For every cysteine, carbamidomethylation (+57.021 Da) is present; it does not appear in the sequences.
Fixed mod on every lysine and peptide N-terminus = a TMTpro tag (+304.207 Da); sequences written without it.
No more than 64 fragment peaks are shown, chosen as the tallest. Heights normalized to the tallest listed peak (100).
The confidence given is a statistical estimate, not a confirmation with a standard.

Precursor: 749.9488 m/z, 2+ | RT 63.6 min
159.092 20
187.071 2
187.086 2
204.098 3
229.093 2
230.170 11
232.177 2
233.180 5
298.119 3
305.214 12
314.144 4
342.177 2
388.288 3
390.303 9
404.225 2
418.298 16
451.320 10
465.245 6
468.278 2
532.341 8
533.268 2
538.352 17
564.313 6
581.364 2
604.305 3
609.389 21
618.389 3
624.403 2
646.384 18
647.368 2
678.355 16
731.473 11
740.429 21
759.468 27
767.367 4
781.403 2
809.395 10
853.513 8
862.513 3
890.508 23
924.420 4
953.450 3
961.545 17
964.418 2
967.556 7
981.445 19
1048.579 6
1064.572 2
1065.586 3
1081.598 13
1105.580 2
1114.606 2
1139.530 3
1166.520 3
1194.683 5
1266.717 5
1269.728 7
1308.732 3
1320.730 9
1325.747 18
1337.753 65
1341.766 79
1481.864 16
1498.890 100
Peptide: LNNLMASK
Confidence in the match: 99%
Mods: only the fixed ones
Bonds covered: 7 of 7
Order taken from the database: none
Ions assigned:
intact tag 305.214
NNL internal 342.177
a1 390.303
b1 418.298
y1 451.320
b2 532.341
y2 538.352
y3 609.389
a3 618.389
b3 646.384
a4 731.473
y4 740.429
b4 759.468
y5 853.513
a5 862.513
b5 890.508
b6 961.545
y6 967.556
b7 1048.579
y7-17 1064.572
y7 1081.598
p 1498.890

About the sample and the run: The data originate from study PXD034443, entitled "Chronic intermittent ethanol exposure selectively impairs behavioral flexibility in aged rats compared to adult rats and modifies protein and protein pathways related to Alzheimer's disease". The material is from Rattus norvegicus. The peptides result from digestion with trypsin. Spectra from Q Exactive HF.